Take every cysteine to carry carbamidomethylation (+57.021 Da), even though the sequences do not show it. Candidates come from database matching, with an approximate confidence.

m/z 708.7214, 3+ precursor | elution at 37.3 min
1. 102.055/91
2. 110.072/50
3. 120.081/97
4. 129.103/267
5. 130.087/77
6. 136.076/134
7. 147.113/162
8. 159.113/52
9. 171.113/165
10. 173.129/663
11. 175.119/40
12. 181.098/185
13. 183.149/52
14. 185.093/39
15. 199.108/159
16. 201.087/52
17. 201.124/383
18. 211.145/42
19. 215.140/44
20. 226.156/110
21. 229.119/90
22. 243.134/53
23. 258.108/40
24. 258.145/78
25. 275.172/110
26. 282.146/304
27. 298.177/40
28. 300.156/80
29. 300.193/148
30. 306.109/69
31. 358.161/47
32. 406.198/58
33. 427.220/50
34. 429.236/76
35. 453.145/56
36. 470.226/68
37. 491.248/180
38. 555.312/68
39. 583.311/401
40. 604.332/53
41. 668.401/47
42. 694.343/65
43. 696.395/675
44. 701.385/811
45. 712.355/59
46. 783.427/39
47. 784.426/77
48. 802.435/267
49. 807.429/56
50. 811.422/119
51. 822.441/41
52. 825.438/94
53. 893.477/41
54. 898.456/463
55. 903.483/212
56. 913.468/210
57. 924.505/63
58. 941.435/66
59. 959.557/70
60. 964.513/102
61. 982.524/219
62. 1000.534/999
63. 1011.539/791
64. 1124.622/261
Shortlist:
1. SIVEPKDEILPTTPISEQK, very high, 99%
Molecular formula: C94H158N22O33
Calculated mass: 2123.1362 Da
Error: +2.9 ppm
Explained intensity: 83%
From protein: Small ribosomal subunit protein uS3 (RPS3, P23396)
Location: 209-227
Taxon: Homo sapiens
Measured neutral mass: 2123.142 Da
Fragment annotation:
102.055 → imm E
129.103 → y1-H2O
130.087 → y1-NH3
147.113 → y1
171.113 → int(PT-CO)
173.129 → a2
181.098 → int(PT-H2O)
183.149 → int(LP-CO)
199.108 → int(PT)
201.124 → b2
211.145 → int(LP)
215.140 → int(EI-CO)
226.156 → int(PK)
229.119 → int(VE)
243.134 → int(EI)
258.108 → int(EQ)
258.145 → y2-NH3
275.172 → y2
282.146 → int(PTT-H2O)
298.177 → int(PIS)
300.156 → int(PTT)
300.193 → b3
358.161 → int(DEI)
427.220 → int(PISE)
429.236 → b4
470.226 → int(EPKD)
491.248 → y4
583.311 → int(PKDEI)
604.332 → y5
696.395 → int(PKDEIL)
701.385 → y6
784.426 → y7-H2O
802.435 → y7
898.456 → b8
903.483 → y8
982.524 → y9-H2O
1000.534 → y9
1011.539 → b9
1124.622 → b10

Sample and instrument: The sample was taken from Homo sapiens. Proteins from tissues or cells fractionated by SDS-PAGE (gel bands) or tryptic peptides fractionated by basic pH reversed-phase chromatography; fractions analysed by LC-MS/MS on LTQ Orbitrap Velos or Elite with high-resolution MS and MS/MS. Sample details: clinical group: histologically normal; time: adult; material: B cells; extract: basic reversed-phase peptide fractionation; method: basic reversed-phase fractionation, LTQ Orbitrap Velos; fraction: 31. Fragmentation = HCD.